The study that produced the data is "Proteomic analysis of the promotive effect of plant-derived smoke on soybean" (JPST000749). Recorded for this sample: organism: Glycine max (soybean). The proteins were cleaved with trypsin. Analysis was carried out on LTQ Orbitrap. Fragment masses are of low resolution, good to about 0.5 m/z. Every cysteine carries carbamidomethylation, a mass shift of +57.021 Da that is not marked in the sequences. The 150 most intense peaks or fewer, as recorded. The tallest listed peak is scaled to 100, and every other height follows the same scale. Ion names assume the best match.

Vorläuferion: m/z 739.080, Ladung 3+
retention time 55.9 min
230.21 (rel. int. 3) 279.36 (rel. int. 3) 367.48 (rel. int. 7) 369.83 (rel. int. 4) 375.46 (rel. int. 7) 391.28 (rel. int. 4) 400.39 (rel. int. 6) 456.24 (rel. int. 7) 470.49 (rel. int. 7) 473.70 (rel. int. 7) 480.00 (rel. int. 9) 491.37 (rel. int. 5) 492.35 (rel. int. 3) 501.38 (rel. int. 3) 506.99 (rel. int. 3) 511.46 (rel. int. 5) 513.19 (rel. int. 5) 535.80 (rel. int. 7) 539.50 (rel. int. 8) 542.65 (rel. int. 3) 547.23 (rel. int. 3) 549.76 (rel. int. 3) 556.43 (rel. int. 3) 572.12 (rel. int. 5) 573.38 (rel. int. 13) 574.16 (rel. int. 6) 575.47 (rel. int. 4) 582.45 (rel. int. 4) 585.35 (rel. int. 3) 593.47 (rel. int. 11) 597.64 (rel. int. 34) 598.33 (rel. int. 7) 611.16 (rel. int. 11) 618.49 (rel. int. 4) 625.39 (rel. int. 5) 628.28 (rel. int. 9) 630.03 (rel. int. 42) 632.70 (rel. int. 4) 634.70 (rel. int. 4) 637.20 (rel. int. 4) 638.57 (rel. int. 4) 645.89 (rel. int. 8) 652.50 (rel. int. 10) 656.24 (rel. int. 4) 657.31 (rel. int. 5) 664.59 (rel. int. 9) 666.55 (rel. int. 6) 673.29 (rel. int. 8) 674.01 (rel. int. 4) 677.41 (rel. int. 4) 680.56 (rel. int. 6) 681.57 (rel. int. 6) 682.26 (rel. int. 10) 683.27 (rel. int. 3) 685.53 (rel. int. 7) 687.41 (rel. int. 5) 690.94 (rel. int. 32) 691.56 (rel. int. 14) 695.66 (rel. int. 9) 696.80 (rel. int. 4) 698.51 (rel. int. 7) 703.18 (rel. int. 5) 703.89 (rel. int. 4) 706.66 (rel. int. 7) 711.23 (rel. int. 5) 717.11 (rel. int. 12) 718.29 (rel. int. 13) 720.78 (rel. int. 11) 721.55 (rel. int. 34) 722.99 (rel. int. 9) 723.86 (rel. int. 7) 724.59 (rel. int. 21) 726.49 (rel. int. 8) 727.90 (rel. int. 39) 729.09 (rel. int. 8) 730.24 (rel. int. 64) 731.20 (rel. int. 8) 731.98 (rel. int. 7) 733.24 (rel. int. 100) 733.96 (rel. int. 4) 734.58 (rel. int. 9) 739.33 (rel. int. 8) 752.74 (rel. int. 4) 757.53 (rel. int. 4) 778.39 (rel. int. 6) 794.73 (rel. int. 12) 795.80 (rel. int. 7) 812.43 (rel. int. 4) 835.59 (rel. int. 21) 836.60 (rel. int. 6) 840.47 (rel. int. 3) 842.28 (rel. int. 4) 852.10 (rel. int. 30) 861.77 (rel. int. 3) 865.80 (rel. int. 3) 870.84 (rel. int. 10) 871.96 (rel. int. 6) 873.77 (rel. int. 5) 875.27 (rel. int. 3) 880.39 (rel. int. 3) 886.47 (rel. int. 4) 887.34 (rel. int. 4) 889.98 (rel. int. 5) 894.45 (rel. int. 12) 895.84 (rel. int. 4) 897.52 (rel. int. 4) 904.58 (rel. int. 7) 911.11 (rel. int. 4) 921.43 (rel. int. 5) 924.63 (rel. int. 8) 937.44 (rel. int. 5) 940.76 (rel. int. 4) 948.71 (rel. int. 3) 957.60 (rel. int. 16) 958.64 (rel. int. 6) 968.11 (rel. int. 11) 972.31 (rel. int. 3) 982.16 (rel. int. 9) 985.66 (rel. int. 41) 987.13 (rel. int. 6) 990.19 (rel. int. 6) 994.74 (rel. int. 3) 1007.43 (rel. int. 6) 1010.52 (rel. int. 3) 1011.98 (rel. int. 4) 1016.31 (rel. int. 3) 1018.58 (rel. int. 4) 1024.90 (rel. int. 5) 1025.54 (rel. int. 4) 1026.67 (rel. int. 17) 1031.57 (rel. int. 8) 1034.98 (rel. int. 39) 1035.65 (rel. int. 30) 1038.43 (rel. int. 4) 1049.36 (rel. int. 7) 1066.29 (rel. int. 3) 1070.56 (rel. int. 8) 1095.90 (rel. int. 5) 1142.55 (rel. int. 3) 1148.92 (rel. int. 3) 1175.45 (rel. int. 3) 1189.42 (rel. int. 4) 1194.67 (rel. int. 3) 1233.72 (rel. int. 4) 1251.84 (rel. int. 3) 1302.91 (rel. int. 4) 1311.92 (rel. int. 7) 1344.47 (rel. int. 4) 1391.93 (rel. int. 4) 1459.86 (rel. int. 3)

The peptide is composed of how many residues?
The peptide has 20 residues.

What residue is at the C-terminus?
K, that is, lysine.

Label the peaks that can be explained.
456.24 y4 | 628.28 y6 | 957.60 y9 | 1070.56 y10 | 690.94 y13^2+ | 575.47 b5 | 835.59 b7 | 1031.57 b9 | 573.38 b10^2+ | 630.03 b11^2+ | 673.29 b12^2+ | 1459.86 b13 | 730.24 b13^2+ | 794.73 b14^2+ | 852.10 b15^2+ | 985.66 b18^2+ | 1034.98 b19^2+ | 664.59 b12-18^2+ | 721.55 b13-18^2+ | 733.24 p-18^3+ | 836.60 b7 isotope | 958.64 y9 isotope

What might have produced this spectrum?
LPNLHFIPVNISNQDGPIVK (confident)

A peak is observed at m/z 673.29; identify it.
It is b12^2+ at m/z 673.29: the first 12 residues (LPNLHFIPVNIS), charge 2+.

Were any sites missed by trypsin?
Zero.